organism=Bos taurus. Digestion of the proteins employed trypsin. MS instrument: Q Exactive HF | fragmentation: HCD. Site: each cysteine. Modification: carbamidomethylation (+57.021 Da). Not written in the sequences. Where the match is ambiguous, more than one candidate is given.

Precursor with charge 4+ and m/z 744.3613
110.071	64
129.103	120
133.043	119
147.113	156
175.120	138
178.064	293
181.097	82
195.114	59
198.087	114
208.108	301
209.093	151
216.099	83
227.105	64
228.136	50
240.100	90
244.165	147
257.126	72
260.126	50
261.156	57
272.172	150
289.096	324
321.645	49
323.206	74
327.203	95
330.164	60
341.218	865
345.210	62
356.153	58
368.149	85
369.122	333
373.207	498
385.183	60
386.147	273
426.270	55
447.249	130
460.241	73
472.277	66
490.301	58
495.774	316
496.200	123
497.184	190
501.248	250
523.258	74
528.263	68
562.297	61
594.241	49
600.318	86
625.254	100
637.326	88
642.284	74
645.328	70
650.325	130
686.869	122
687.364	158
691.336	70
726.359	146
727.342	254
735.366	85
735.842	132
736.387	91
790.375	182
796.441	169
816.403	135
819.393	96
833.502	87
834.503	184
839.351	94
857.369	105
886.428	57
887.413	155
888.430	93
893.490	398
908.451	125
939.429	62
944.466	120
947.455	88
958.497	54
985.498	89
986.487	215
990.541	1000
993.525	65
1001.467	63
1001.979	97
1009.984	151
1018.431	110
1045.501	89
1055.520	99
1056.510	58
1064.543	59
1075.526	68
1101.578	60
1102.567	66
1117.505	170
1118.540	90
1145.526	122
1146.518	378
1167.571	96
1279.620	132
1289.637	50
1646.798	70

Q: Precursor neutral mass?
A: First m/z − 1.00728, then × 4: 2973.416 Da.

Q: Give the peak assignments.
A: 147.113: y1 | 373.207: y3 | 472.277: y4 | 687.364: y6 | 816.403: y7 | 944.466: y8 | 1009.984: y17^2+ | 257.126: b2 | 385.183: b3 | 642.284: b5 | 857.369: b7 | 1646.798: b14 | 129.103: y1-H2O | 888.430: y15-NH3^2+ | 1001.467: y17-NH3^2+ | 240.100: b2-NH3 | 625.254: b5-NH3 | 839.351: b7-H2O | 939.429: b8-NH3 | 110.071: Imm-H

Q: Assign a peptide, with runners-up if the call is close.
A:
  QQQQESQVPEVHVEQQQQESQVPEK (99%)